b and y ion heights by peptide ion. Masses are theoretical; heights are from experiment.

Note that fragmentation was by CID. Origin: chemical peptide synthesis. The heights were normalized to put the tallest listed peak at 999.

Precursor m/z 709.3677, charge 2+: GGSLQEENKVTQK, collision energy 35
202.082	20	b3
275.171	100	y2
315.166	90	b4
359.216	30	y6^2+
376.219	689	y3
423.738	80	y7^2+
443.225	90	b5
475.287	320	y4
488.259	10	y8^2+
521.762	20	b10^2+
552.288	130	y9^2+
572.267	150	b6
603.382	190	y5
608.830	240	y10^2+
636.315	60	b12^2+
652.346	400	y11^2+
680.857	80	y12^2+
701.310	889	b7
717.425	320	y6
815.353	60	b8
846.468	599	y7
943.448	210	b9
975.511	999	y8
1042.516	969	b10
1103.569	410	y9
1143.564	430	b11
1216.653	20	y10
1271.623	340	b12

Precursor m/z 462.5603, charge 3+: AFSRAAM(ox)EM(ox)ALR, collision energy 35
175.119	30	y1
219.113	80	b2
288.203	50	y2
302.664	10	b6^2+
318.163	10	y5^2+
359.240	70	y3
376.181	60	b7^2+
391.680	60	y6^2+
427.199	20	y7^2+
440.703	30	b8^2+
506.276	40	y4
514.220	60	b9^2+
533.283	20	b5
540.768	40	y9^2+
549.739	30	b10^2+
584.284	999	y10^2+
604.320	30	b6
606.281	20	b11^2+
635.318	80	y5
657.818	60	y11^2+
751.356	20	b7
782.354	10	y6

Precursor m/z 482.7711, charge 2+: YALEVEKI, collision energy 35
235.108	506	b2
244.658	39	y4^2+
260.197	130	y2
348.192	246	b3
365.721	130	y6^2+
389.239	143	y3
401.239	13	y7^2+
417.224	272	b7^2+
488.308	91	y4
576.303	91	b5
617.350	389	y5
705.345	246	b6
730.435	999	y6
801.472	91	y7
833.440	337	b7